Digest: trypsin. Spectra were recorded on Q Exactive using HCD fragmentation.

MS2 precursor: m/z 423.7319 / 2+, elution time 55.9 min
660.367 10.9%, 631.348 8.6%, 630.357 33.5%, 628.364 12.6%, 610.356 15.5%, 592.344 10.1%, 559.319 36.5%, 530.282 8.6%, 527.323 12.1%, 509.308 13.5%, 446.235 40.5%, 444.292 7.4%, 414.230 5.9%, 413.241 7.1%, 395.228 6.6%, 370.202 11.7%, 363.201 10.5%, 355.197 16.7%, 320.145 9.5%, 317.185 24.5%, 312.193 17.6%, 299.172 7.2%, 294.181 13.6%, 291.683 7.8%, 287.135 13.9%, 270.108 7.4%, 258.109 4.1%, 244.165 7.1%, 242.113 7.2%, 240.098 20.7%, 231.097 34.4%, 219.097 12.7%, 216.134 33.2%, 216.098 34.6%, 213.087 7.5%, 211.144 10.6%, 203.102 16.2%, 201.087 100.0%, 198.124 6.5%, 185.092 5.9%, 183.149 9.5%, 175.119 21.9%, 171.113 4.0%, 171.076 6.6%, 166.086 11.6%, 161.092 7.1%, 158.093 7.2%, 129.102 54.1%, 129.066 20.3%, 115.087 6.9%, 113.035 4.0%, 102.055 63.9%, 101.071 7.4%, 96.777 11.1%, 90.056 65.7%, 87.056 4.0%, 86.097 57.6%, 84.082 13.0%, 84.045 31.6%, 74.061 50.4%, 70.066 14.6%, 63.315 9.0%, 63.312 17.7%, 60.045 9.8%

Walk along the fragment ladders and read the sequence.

The precursor at m/z 423.7319 with charge 2+ has a neutral mass of 845.449 Da.

Start at 19.018 (water plus a proton) and follow the y series from the C-terminus:
y1 90.056: +71.038 = A
y2 219.097: +129.041 = E
y3 320.145: +101.048 = T
y5 530.282: +210.137 = a gap that may be L/I + P (this step gives no order)
y6 631.348: +101.066 = T
Between the last y ion and the whole peptide (MH+): 215.11 = a gap that may be K + S, or N + T, or Q + S (this step gives no order)

b ladder, starting at 1.007 for a proton, read from the N-terminus:
b2 216.134: +215.127 = a gap that may be K + S (this step gives no order)
b3 317.185: +101.051 = T
b4 414.230: +97.045 = P
b5 527.323: +113.093 = L/I
b6 628.364: +101.041 = T
Subtracting water and the last b ion from MH+: 200.08 = a gap that may be A + E (this step gives no order)

Reading, N- to C-terminus: [215.127 Da]TPLTEA (unresolved stretches are given as masses). L is written for L/I.

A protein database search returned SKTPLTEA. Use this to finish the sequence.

215.127 Da is SK, whose residues add up to 215.127.
Total: 845.449 Da calculated, 845.449 Da from the precursor.

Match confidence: high, 99%
Fragment assignments:
  90.056 y1
  219.097 y2
  320.145 y3
  530.282 y5
  631.348 y6
  216.134 b2
  317.185 b3
  414.230 b4
  527.323 b5
  628.364 b6
  201.087 y2-H2O
  198.124 b2-H2O
  299.172 b3-H2O
  509.308 b5-H2O
  610.356 b6-H2O
  370.202 b7-H2O++
  60.045 a1
  294.181 TPL-H2O internal
  312.193 TPL internal
  413.241 TPLT internal
  70.066 Imm-P
  74.061 Imm-T
  84.045 Imm-E-H2O
  84.082 Imm-K-NH3
  86.097 Imm-L/I
  102.055 Imm-E